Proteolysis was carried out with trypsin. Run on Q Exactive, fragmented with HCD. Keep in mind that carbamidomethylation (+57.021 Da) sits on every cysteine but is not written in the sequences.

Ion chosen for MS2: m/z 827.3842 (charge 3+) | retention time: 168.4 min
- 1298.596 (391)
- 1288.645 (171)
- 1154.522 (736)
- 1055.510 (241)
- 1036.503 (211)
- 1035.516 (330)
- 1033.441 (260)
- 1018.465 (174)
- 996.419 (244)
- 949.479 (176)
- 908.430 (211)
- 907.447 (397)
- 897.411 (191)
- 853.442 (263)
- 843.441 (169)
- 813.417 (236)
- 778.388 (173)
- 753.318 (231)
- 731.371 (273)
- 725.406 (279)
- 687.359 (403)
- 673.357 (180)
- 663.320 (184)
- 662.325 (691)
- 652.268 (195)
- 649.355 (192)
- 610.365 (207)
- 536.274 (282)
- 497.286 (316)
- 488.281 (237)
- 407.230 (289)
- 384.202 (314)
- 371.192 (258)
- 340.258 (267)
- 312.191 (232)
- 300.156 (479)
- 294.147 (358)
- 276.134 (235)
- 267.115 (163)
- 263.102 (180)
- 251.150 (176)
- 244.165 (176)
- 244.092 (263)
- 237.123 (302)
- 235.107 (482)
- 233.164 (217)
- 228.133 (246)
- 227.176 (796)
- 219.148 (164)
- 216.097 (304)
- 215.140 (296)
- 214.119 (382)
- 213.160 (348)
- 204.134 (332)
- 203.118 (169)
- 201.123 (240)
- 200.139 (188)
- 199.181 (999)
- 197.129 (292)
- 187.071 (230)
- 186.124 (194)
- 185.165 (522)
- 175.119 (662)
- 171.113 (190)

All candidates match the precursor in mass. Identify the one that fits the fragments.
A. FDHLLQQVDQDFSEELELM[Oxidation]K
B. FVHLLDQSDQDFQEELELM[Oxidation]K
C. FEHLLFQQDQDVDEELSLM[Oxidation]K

B
How many b and y ions does each candidate match? 7 for A, 10 for B and 2 for C.

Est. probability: 0.90
Fragment annotation:
* 219.148 = a2
* 276.134 = y2-H2O
* 294.147 = y2
* 384.202 = b3
* 407.230 = y3
* 497.286 = b4
* 536.274 = y4
* 610.365 = b5
* 649.355 = y5
* 843.441 = y7-CH4SO
* 907.447 = y7
* 1018.465 = y8-NH3
* 1055.510 = b9
* 1298.596 = b11